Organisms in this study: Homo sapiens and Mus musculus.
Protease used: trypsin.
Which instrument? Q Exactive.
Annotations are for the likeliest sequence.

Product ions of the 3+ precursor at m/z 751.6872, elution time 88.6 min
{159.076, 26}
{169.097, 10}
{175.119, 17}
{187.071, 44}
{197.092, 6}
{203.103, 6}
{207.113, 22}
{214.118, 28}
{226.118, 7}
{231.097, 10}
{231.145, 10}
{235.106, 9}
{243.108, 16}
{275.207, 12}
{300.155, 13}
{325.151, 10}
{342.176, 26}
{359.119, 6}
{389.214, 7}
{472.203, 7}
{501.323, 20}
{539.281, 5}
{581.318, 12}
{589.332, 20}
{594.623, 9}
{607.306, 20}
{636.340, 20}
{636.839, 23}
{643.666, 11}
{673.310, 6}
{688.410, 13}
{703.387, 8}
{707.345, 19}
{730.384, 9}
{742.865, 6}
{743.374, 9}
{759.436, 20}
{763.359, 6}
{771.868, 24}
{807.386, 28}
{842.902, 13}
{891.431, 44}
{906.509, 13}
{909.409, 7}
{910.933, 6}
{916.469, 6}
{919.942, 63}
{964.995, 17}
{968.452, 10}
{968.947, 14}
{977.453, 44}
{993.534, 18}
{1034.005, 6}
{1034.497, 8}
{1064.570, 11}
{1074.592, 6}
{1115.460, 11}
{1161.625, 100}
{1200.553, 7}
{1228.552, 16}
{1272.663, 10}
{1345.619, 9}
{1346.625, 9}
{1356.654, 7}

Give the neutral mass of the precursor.
2252.040 Da, which is the difference m/z − 1.00728 multiplied by 3.

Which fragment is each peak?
{"a2": 159.076, "int PA": 169.097, "y1": 175.119, "b2": 187.071, "int SF-28": 207.113, "int GPA": 226.118, "int SF": 235.106, "b3": 300.155, "b5": 472.203, "y4": 501.323, "y10^2+": 607.306, "y12^2+": 707.345, "y13-17^2+": 763.359, "y13^2+": 771.868, "y14^2+": 807.386, "y15^2+": 842.902, "y16^2+": 891.431, "y17-18^2+": 910.933, "y17^2+": 919.942, "y18-18^2+": 968.452, "y18-17^2+": 968.947, "y18^2+": 977.453, "y19^2+": 1034.005}

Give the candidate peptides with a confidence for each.
- DALDGPAAEAEPEHSFDGLRR, 99%

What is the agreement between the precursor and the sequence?
The computed m/z is 751.6892; the error is therefore -2.7 ppm.

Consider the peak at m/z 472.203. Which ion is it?
Assignment for m/z 472.203: b5, i.e. the first 5 residues (DALDG), charge 1+.